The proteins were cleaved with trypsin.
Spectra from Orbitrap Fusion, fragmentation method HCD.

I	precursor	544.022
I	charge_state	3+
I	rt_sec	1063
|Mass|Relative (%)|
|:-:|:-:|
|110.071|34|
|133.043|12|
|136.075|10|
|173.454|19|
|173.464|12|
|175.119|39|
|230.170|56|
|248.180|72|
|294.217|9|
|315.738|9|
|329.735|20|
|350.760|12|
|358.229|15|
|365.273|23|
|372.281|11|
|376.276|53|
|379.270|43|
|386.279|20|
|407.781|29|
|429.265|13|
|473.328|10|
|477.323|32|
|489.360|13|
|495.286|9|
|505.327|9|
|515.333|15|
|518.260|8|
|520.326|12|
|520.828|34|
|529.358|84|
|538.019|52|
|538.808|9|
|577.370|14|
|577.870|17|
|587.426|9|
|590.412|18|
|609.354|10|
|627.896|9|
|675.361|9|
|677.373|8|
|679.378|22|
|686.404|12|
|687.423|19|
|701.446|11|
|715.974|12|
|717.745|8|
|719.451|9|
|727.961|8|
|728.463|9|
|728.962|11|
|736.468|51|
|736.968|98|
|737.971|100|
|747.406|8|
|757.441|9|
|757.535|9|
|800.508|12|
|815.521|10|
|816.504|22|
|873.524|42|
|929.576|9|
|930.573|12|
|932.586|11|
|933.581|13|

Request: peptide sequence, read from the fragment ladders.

For precursor m/z 544.022 and charge 3+: neutral mass 1629.044 Da.

From a start of water plus a proton (19.018), the y ions read from the C-terminal end:
y1 376.276: +357.258 = K(+229.16)
y2 477.323: +101.047 = T
y3 590.412: +113.089 = L/I
y4 719.451: +129.039 = E
y5 816.504: +97.053 = P
y6 873.524: +57.020 = G
Remaining mass between the last y ion and MH+: 756.53 = an unread stretch

b ions, from the N-terminus, starting at a proton (1.007):
b1 587.426: +586.419 = K(+229.16) with the terminal +229.16
b3 757.535: +170.109 = a gap that could be A + V, or G + L/I

Combined: (tmt)-K(tmt)[gap 170.109]GPELTK(tmt). These steps give only the mass of each gap. L stands for leucine or isoleucine, which have the same mass.

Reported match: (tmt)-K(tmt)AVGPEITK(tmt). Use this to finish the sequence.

170.109 = AV (calculated 170.106)
The whole peptide comes to 1629.043 Da, against 1629.044 measured.

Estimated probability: 99%
Fragment assignments: 376.276: y1 | 477.323: y2 | 590.412: y3 | 719.451: y4 | 816.504: y5 | 873.524: y6 | 587.426: b1 | 294.217: b1 2+ | 329.735: b2 2+ | 757.535: b3 | 379.270: b3 2+ | 407.781: b4 2+ | 520.828: b6 2+ | 577.370: b7 2+ | 627.896: b8 2+ | 701.446: y4-H2O | 538.019: p-H2O 3+ | 230.170: cleaved tag | 577.870: b7 2+ 13C